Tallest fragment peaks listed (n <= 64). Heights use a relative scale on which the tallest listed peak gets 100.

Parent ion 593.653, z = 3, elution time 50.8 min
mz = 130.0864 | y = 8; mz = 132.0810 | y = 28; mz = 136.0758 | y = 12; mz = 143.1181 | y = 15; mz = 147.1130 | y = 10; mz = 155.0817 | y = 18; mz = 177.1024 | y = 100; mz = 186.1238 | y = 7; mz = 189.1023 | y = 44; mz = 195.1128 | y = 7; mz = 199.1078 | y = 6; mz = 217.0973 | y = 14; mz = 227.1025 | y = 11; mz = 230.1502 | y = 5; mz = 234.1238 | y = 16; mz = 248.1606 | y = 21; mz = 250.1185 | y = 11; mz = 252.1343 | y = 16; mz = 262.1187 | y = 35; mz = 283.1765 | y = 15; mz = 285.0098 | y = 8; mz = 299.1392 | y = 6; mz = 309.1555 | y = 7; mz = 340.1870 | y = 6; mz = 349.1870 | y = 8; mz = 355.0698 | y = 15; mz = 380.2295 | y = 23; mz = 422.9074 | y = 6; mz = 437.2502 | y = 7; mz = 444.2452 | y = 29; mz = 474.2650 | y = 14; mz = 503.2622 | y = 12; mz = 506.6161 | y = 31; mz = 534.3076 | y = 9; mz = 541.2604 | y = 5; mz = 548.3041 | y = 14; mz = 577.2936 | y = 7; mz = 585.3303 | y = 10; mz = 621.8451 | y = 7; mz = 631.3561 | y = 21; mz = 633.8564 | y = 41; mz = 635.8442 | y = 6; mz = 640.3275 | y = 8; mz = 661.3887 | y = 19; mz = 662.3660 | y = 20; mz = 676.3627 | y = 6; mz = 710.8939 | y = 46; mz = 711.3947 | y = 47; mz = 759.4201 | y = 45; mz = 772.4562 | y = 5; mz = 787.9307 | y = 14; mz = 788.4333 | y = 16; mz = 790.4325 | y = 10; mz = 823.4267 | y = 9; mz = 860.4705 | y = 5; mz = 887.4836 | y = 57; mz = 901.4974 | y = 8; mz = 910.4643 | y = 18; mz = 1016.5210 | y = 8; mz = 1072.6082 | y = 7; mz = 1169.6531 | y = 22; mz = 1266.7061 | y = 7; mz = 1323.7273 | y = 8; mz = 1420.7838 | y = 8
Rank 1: [Carbamidomethyl]-FGPPGPPGKPEISNVTK, fair
Measured neutral mass: 1777.937 Da
Explained peaks:
y(1)-NH3	130.0864
y(1)	147.1130
internal-GP	155.0817
a(1)	177.1024
internal-GK	186.1238
internal-PP	195.1128
internal-PE-CO	199.1078
internal-PE	227.1025
y(2)-H2O	230.1502
a(2)	234.1238
y(2)	248.1606
internal-GPP	252.1343
b(2)	262.1187
internal-PGK	283.1765
internal-GPPG	309.1555
internal-PEI	340.1870
internal-PPGP	349.1870
internal-PPGK	380.2295
y(8) 2+	444.2452
y(14) 3+	474.2650
internal-PPGPPG	503.2622
y(15) 3+	506.6161
internal-PGPPGK	534.3076
internal-PEISN	541.2604
y(5)	548.3041
y(11) 2+	585.3303
y(12) 2+	633.8564
internal-PEISNV	640.3275
y(6)	661.3887
y(13) 2+	662.3660
y(14) 2+	710.8939
y(14) 2+ isotope	711.3947
y(15) 2+	759.4201
y(16) 2+	787.9307
y(16) 2+ isotope	788.4333
y(7)	790.4325
y(8)	887.4836
y(10)	1072.6082
y(11)	1169.6531
y(12)	1266.7061
y(13)	1323.7273
y(14)	1420.7838

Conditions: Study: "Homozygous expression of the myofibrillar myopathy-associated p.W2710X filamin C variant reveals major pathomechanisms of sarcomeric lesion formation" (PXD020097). Organism(s): Mus musculus. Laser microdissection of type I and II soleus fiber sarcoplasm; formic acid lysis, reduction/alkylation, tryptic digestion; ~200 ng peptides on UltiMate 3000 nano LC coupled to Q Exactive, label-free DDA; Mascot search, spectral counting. Conditions of this sample: material: soleus muscle fiber sarcoplasm, laser-microdissected; extract: tryptic digest. Proteolytic enzyme: trypsin. Spectra were acquired on Q Exactive.